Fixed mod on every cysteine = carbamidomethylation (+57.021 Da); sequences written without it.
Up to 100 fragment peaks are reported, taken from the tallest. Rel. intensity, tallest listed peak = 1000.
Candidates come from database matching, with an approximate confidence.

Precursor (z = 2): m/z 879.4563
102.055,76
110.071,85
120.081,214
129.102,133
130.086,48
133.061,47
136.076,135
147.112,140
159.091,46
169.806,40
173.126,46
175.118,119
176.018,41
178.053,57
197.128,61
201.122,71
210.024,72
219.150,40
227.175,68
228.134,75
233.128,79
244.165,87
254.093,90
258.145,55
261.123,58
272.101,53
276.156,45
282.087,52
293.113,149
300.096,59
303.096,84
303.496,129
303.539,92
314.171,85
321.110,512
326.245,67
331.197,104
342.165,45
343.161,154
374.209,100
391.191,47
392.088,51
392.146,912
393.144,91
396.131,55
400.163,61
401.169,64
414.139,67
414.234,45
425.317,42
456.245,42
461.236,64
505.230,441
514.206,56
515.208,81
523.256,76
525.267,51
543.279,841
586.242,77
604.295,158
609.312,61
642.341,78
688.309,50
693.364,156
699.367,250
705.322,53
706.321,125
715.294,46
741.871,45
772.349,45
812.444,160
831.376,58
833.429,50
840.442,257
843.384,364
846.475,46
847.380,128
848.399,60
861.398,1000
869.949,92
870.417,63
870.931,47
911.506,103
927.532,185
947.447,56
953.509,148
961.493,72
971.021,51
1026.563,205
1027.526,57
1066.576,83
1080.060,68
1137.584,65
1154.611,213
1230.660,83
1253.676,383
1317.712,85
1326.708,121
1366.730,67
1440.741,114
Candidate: [+42.0106]-DYAIVQDVIGVPDSPK
Estimated confidence: probable
Monoisotopic mass: 1756.8883 Da
Error: +5.5 ppm
Intensity explained: 47%
Bond coverage: 13 of 15
From protein: ATP synthase gamma chain (atpG, A0ABT6TTS4)
Residues: 131-146
Observed mass: 1756.898 Da
Order not fixed by the main ion series: D1-Y2, P12-D13
What each peak is:
129.102: y1-H2O
130.086: y1-NH3
136.076: Imm-Y
147.112: y1
197.128: internal VP
228.134: internal VQ
244.165: y2
293.113: a2
303.096: b2-H2O
314.171: y3-NH3
321.110: b2
331.197: y3
343.161: internal VQD
392.146: b3
456.245: internal IVQD
505.230: b4
525.267: y5-H2O
543.279: y5
604.295: b5
642.341: y6
699.367: y7
812.444: y8
847.380: b7
870.931: p-NH3(2+)
911.506: y9
1026.563: y10
1137.584: y11-NH3
1154.611: y11
1253.676: y12

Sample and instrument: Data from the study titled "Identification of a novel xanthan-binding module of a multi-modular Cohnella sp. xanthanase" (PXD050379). The analysed material came from Cohnella sp. Peptides were produced with trypsin as the protease. Peptides were fragmented with HCD and the spectra were recorded on Q Exactive HF.